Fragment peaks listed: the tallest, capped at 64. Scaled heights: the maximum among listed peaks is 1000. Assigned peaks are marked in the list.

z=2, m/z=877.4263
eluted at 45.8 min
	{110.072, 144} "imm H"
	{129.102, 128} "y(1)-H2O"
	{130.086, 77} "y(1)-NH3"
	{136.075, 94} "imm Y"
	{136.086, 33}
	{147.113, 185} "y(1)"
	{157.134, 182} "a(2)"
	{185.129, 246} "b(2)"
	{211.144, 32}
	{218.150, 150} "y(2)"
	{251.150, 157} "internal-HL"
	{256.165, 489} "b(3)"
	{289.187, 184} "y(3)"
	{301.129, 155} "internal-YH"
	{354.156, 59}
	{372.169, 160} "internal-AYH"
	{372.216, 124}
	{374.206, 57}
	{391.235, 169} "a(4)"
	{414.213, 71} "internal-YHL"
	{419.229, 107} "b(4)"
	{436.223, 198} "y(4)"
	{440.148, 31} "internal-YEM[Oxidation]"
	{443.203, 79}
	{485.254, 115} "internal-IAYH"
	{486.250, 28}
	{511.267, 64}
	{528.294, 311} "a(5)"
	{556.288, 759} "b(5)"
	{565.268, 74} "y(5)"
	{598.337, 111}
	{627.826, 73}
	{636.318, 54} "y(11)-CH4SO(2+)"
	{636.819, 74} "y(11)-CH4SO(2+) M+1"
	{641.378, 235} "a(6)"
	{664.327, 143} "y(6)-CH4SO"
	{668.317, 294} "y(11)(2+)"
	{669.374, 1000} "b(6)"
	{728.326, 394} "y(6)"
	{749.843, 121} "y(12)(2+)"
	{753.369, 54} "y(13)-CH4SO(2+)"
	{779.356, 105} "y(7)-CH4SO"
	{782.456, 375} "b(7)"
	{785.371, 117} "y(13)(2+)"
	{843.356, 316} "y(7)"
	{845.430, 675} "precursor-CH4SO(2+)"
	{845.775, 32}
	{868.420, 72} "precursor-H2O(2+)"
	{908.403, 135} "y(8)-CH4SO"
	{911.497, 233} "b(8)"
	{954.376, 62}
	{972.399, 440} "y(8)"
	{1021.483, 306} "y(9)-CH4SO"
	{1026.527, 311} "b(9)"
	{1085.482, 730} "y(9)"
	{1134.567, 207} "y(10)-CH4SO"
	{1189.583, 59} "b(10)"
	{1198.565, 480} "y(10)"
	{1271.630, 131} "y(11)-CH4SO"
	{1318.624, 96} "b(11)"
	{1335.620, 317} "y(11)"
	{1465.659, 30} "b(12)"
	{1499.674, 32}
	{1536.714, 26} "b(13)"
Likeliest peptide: AIAYHLLEDYEM[Oxidation]AAK
ID confidence: 0.99
Mods: oxidation on M12 | Monoisotopic mass: 1752.8393 Da | Matched intensity: 94% | Protein: N-alpha-acetyltransferase 15, NatA auxiliary subunit (NAA15, Q9BXJ9)

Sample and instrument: The sample analysed here came from Homo sapiens. Fragmentation method: HCD.